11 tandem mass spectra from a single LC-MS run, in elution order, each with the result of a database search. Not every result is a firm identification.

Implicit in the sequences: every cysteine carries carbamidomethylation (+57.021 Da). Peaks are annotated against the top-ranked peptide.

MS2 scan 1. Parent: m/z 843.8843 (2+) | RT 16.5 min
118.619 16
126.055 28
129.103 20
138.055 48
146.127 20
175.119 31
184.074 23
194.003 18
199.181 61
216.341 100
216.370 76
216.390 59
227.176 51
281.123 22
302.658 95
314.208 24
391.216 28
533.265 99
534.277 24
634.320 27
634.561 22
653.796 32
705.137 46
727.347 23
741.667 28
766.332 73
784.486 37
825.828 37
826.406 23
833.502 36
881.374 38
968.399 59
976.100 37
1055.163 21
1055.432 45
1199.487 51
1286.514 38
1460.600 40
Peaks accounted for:
175.119 → y1
199.181 → a2
227.176 → b2
314.208 → b3
533.265 → y5
634.320 → y6
881.374 → y8
968.399 → y9
1055.432 → y10
1199.487 → y12
1286.514 → y13
1460.600 → y15
Top hit: LLSSSGSSSSCTPSSSR
Est. probability: 0.99
Other candidates: none close
Chemical formula: C64H111N21O30S; Calculated mass: 1685.7526 Da

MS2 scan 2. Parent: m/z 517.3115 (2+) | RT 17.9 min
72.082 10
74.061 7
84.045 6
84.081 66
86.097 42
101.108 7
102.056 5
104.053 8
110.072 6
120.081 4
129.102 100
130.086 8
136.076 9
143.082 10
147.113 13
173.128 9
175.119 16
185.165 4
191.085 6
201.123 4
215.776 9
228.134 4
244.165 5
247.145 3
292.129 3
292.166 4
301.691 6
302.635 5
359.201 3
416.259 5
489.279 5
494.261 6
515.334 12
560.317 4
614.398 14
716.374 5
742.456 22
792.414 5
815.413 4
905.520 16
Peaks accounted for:
72.082 → imm(V)
84.045 → imm(Q-NH3)
84.081 → imm(K-NH3)
101.108 → a1
136.076 → imm(Y)
175.119 → y1
292.166 → b2
416.259 → y4
515.334 → y5
614.398 → y6
742.456 → y7
905.520 → y8
Top hit: KYQVVVAAR
Est. probability: 0.99
Other candidates: none close
Chemical formula: C47H80N14O12; Calculated mass: 1032.6080 Da

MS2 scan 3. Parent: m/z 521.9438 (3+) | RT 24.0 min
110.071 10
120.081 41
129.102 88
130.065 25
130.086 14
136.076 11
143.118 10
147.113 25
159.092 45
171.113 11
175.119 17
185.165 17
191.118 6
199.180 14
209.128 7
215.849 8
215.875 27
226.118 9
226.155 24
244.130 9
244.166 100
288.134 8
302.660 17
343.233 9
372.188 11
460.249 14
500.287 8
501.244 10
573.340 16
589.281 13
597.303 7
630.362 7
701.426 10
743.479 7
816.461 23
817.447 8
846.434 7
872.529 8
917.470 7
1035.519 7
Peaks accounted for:
120.081 → b3-H2O++
129.102 → y1-H2O
130.086 → y1-NH3
147.113 → y1
159.092 → imm(W)
226.155 → y2-H2O
244.166 → y2
343.233 → y3
372.188 → b4
500.287 → b5
630.362 → y5
846.434 → y7
917.470 → y8
1035.519 → b10
Top hit: KGADKFASETWVPK
Est. probability: 0.99
Other candidates: none close
Chemical formula: C72H110N18O21; Calculated mass: 1562.8093 Da

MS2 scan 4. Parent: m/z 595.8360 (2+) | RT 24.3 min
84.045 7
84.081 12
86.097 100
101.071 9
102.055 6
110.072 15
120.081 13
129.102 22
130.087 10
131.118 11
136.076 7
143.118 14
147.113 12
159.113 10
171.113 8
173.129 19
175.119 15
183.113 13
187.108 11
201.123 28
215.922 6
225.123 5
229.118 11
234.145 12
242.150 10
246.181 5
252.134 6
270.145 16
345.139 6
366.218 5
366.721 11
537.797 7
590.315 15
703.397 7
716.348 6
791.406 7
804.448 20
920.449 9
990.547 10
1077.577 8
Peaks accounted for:
84.045 → imm(E-H2O)
84.081 → imm(K-NH3)
86.097 → imm(L/I)
101.071 → imm(Q)
102.055 → imm(E)
129.102 → y1-H2O
130.087 → y1-NH3
147.113 → y1
159.113 → int(SV-CO)
173.129 → a2
183.113 → b2-H2O
187.108 → int(SV)
201.123 → b2
229.118 → int(EV)
246.181 → y2
270.145 → b3-H2O
345.139 → int(SQE)
590.315 → y5
703.397 → y6
804.448 → y7
990.547 → y9
1077.577 → y10
Top hit: ISSVTLSQEVK
Est. probability: 0.99
Other candidates: none close
Chemical formula: C51H91N13O19; Calculated mass: 1189.6554 Da

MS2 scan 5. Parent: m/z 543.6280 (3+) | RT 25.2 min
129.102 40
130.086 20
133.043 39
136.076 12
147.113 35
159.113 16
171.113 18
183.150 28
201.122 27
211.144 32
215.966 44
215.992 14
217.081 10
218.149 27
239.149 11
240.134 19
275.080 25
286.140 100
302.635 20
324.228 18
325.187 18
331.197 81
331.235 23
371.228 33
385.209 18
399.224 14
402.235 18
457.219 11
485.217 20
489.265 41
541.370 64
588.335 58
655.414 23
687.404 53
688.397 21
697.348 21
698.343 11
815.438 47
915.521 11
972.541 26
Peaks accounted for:
129.102 → y1-H2O
130.086 → y1-NH3
133.043 → imm(C(cam))
147.113 → y1
201.122 → y2-NH3
218.149 → y2
239.149 → b2-H2O
240.134 → b2-NH3
324.228 → int(PII)
325.187 → int(NPI)
331.235 → y3
371.228 → int(KEL)
485.217 → int(CNPI)
541.370 → y5
655.414 → y6
697.348 → b6-H2O
698.343 → b6-NH3
815.438 → y7
Top hit: QKELESVCNPIIAK
Est. probability: 0.90
Other candidates: none close
Chemical formula: C70H121N19O23S; Calculated mass: 1627.8603 Da
Likely also present: LGDIVVSAPSK, charge 2, m/z 543.31; its peaks: b2 171.113, b3 286.140, y3 331.197, b4 399.224, y4 402.235, y5 489.265, y6 588.335, y7 687.404, y10 972.541

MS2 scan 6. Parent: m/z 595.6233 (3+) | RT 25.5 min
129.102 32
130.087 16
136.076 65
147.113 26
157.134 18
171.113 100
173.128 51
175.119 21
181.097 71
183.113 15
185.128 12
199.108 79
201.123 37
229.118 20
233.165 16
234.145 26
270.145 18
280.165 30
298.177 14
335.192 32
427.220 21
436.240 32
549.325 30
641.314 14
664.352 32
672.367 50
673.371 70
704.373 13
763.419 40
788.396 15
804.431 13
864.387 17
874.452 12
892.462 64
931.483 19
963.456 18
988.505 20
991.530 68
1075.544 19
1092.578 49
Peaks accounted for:
157.134 → a2
175.119 → y1
181.097 → y3++
185.128 → b2
864.387 → y7
963.456 → y8
Top hit: IASGQDHLVCLTEEGR
Est. probability: 0.90
Other candidates: none close
Chemical formula: C73H121N23O27S; Calculated mass: 1783.8523 Da

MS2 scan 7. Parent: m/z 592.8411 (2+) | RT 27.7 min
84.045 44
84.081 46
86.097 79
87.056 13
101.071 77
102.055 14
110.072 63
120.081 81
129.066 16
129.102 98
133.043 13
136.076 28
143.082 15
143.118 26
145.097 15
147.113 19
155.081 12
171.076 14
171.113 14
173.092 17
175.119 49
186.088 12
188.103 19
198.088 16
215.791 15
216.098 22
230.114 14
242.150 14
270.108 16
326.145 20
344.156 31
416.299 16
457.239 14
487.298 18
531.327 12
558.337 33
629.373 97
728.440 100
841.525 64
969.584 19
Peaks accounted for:
84.045 → imm(Q-NH3)
86.097 → imm(L/I)
87.056 → a1
101.071 → imm(Q)
143.082 → int(AA)
143.118 → int(VA-CO)
171.113 → int(VA)
175.119 → y1
188.103 → a2
198.088 → b2-H2O
216.098 → b2
230.114 → int(TQ)
242.150 → int(QL)
326.145 → b3-H2O
344.156 → b3
457.239 → b4
487.298 → y4
558.337 → y5
629.373 → y6
728.440 → y7
841.525 → y8
969.584 → y9
Top hit: NTQLVAALQAR
Est. probability: 0.99
Other candidates: none close
Chemical formula: C50H89N17O16; Calculated mass: 1183.6673 Da

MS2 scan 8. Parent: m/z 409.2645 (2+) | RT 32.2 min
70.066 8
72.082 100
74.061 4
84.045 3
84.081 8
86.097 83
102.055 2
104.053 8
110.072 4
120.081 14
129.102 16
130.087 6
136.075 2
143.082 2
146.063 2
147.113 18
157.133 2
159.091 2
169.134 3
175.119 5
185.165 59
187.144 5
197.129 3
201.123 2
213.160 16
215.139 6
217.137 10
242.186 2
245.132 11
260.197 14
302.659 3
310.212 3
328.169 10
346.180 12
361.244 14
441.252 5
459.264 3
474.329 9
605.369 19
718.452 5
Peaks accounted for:
72.082 → imm(V)
74.061 → imm(T)
84.081 → imm(K-NH3)
86.097 → imm(L/I)
104.053 → imm(M)
129.102 → y1-H2O
130.087 → y1-NH3
147.113 → y1
185.165 → a2
187.144 → int(LT-CO)
197.129 → int(LT-H2O)
213.160 → b2
215.139 → int(LT)
217.137 → int(LM-CO)
242.186 → y2-H2O
245.132 → int(LM)
260.197 → y2
328.169 → int(MLT-H2O)
346.180 → int(MLT)
361.244 → y3
459.264 → int(LMLT)
474.329 → y4
605.369 → y5
718.452 → y6
Top hit: VLMLTLK
Est. probability: 0.99
Other candidates: none close
Chemical formula: C38H72N8O9S; Calculated mass: 816.5143 Da

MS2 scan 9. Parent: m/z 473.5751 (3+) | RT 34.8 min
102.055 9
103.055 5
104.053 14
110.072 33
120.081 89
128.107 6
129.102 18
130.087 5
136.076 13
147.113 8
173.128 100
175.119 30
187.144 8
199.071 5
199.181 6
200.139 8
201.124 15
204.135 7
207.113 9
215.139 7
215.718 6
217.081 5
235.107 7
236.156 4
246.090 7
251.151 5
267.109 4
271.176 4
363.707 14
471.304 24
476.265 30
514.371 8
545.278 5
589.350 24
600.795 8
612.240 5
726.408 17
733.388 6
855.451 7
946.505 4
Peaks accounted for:
102.055 → imm(E)
104.053 → imm(M)
110.072 → imm(H)
120.081 → imm(F)
173.128 → a2
175.119 → y1
199.071 → int(ES-H2O)
201.124 → b2
207.113 → int(SF-CO)
217.081 → int(ES)
235.107 → int(SF)
251.151 → int(HL)
267.109 → int(EH)
271.176 → y2-NH3
363.707 → y6++
476.265 → y4
545.278 → y9++
589.350 → y5
600.795 → y10-H2O++
726.408 → y6
855.451 → y7
Top hit: SLESFEHLGMLR
Est. probability: 0.99
Other candidates: none close
Chemical formula: C62H99N17O19S; Calculated mass: 1417.7024 Da

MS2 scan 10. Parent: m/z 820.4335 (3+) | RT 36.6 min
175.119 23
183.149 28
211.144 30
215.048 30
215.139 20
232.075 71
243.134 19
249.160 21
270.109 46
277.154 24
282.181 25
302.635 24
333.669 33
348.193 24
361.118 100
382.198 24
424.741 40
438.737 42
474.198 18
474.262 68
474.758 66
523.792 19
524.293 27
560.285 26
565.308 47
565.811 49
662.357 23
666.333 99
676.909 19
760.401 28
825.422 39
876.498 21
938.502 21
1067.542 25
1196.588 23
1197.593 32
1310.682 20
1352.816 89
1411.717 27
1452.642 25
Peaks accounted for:
232.075 → b2
361.118 → b3
474.198 → b4
676.909 → y12++
1352.816 → y12
Top hit: ACEIISAM(+15.99)SQPIELANKDVLLK
Est. probability: 0.60
Other candidates: none close
Likely also present: GRDTVHPLAVTLEELYNGSTRK, charge 3, m/z 819.43; its peaks: y6 662.357, b6 666.333, y7 825.422, y8 938.502, y9 1067.542, y10 1196.588

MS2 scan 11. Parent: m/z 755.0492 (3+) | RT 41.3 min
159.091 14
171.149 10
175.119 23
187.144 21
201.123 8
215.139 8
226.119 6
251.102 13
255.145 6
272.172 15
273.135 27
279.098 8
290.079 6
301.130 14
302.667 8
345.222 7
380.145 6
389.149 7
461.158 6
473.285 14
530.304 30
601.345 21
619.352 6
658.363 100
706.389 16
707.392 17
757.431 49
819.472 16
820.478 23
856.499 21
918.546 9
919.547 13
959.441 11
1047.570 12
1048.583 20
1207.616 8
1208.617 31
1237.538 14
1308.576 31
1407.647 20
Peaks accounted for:
175.119 → y1
187.144 → int(TI-CO)
215.139 → int(TI)
251.102 → a2
279.098 → b2
345.222 → y3
380.145 → b3
473.285 → y5
530.304 → y6
601.345 → y7
658.363 → y8
757.431 → y9
856.499 → y10
959.441 → b8
1237.538 → b10
1308.576 → b11
1407.647 → b12
Top hit: DYTIIDHTYDAVVVGAGGAGLR
Est. probability: 0.99
Other candidates: none close
Chemical formula: C100H155N27O33; Calculated mass: 2262.1281 Da

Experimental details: This one is from Echinococcus multilocularis. Experimental condition: material: metacestode vesicle tissue; method: nanoLC C18, Q Exactive, data-dependent label-free. The digesting enzyme was trypsin. Fragmentation mode: HCD.